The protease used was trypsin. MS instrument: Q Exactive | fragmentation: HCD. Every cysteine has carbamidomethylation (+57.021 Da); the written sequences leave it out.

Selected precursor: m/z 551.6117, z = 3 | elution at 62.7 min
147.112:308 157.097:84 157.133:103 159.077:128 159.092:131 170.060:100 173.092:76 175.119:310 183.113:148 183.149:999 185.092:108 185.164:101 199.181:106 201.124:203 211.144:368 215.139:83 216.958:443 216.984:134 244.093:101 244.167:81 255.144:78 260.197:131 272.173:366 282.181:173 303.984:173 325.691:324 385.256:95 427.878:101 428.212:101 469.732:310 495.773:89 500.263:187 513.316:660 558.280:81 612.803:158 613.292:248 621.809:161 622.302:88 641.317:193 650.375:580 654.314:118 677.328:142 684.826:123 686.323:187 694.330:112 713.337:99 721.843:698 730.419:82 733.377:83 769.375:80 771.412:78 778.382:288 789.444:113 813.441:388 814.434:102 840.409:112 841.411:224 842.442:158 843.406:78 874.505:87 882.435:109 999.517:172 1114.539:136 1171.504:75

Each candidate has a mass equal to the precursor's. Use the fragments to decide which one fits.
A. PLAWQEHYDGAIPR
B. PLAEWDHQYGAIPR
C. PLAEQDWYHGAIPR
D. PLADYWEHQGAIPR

C, sequence PLAEQDWYHGAIPR. The matched b and y ions number 9 for A, 10 for B, 17 for C and 9 for D.

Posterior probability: 99%
Fragment ions: 175.119 = y1 | 272.173 = y2 | 385.256 = y3 | 513.316 = y5 | 650.375 = y6 | 325.691 = y6++ | 813.441 = y7 | 999.517 = y8 | 500.263 = y8++ | 1114.539 = y9 | 621.809 = y10++ | 686.323 = y11++ | 721.843 = y12++ | 778.382 = y13++ | 211.144 = b2 | 282.181 = b3 | 654.314 = b6 | 255.144 = y2-NH3 | 612.803 = y10-H2O++ | 613.292 = y10-NH3++ | 677.328 = y11-H2O++ | 713.337 = y12-NH3++ | 769.375 = y13-H2O++ | 183.149 = a2 | 244.093 = int QD | 159.092 = Imm-W